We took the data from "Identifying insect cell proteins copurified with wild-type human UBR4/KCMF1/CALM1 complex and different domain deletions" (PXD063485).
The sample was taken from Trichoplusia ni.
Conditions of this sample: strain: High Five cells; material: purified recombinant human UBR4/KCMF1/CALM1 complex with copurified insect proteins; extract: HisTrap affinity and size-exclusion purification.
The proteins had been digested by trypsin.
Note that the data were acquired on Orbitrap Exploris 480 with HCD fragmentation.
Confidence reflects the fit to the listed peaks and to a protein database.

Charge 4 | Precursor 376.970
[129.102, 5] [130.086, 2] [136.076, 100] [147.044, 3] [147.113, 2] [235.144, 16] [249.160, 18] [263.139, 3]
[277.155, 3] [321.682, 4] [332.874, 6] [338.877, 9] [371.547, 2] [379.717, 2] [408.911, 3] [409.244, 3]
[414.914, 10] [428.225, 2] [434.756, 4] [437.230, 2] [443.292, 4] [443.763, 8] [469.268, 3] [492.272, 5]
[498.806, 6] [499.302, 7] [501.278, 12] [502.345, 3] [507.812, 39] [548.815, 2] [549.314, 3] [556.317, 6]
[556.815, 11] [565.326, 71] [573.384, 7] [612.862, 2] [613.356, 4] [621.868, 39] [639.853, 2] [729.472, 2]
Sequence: VYLDERGVAARKK (prob. 99%)
Elemental formula: C66H113N21O19 | Theoretical neutral mass: 1503.8522 Da | Intensity explained: 86% | Bond coverage: 9 of 12 | Source protein: Ankyrin repeat domain-containing protein 17 isoform X1 (LOC113496677, A0A7E5VUF2) | Neutral mass: 1503.851 Da | Order not fixed by the main ion series: G7-V8, A10-K12
Ion assignments:
136.076 → Imm-Y
565.326 → y10²⁺
507.812 → y9²⁺
621.868 → y11²⁺
249.160 → internal-YL-CO
235.144 → a2
556.815 → y10-NH3²⁺
414.914 → y11³⁺
338.877 → y9³⁺
573.384 → y5
499.302 → y9-NH3²⁺
556.317 → y10-H2O²⁺
498.806 → y9-H2O²⁺
129.102 → y1-H2O
443.292 → y8²⁺
613.356 → y11-NH3²⁺
263.139 → b2
502.345 → y4
469.268 → y12³⁺
277.155 → internal-YL
612.862 → y11-H2O²⁺
729.472 → y7
130.086 → y1-NH3
147.113 → y1